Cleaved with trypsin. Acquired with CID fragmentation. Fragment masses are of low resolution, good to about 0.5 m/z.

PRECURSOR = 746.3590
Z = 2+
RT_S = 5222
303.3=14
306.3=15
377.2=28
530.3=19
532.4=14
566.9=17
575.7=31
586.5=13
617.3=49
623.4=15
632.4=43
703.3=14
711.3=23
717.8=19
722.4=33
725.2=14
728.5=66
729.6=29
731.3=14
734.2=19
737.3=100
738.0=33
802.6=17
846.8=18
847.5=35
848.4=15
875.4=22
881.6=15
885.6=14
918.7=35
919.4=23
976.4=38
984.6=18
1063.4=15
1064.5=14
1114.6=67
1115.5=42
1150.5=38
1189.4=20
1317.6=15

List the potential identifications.
DLLC[Propionamide]ETESNIQR
Assignment confidence: 90%

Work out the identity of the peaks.
303.3 y2, 530.3 y4, 566.9 y9-H2O^2, 575.7 y9^2, 617.3 y5, 623.4 y10-H2O^2, 632.4 y10^2, 737.3 p-H2O^2, 847.5 y7, 848.4 y7 isotope, 875.4 b7, 976.4 y8, 1150.5 y9, 1189.4 b10, 1317.6 b11